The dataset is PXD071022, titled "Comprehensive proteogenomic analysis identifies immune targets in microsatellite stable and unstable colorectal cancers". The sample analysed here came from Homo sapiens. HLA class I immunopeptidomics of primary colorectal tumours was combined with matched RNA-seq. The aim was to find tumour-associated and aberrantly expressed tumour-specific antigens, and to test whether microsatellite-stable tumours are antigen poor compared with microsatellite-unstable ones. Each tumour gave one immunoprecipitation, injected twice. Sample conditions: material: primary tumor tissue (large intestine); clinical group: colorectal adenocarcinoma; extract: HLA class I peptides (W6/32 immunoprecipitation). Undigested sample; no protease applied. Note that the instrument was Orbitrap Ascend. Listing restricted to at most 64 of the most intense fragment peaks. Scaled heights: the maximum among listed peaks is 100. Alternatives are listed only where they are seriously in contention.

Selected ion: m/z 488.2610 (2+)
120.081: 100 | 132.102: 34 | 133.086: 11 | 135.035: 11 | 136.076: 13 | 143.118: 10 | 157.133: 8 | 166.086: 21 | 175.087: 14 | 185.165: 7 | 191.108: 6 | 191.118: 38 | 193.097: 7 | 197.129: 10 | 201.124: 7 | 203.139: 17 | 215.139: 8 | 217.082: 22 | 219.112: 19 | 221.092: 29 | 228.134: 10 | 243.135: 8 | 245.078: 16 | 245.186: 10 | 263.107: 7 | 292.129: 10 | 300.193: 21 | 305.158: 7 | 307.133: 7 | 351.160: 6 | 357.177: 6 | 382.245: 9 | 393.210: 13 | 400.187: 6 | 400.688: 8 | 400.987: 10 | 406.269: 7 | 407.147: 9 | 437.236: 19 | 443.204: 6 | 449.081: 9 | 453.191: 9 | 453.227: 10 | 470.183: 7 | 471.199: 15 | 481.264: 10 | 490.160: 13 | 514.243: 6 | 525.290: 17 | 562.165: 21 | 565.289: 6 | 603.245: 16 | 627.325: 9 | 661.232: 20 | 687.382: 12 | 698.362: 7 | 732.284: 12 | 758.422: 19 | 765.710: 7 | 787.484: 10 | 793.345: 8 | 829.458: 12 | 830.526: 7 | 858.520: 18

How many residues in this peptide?
Its length is 9 residues.

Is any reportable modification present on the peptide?
Negative.

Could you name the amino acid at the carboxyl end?
L/I = leucine or isoleucine.

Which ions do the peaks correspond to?
132.10 is y1+ +L; 203.14 is y2+ +A; 300.19 is y3+ +P; 217.08 is b2+ +SE; 120.08 is immonium F

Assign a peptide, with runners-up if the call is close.
SEFAQLPAL
Match probability: 90%

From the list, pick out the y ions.
y1, y2 and y3.

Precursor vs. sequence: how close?
The mass error is +0.2 ppm, as the calculated m/z is 488.2609.

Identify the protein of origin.
BLOC-3 complex member HPS4 (HPS4, Q9NQG7), residues 638 to 646.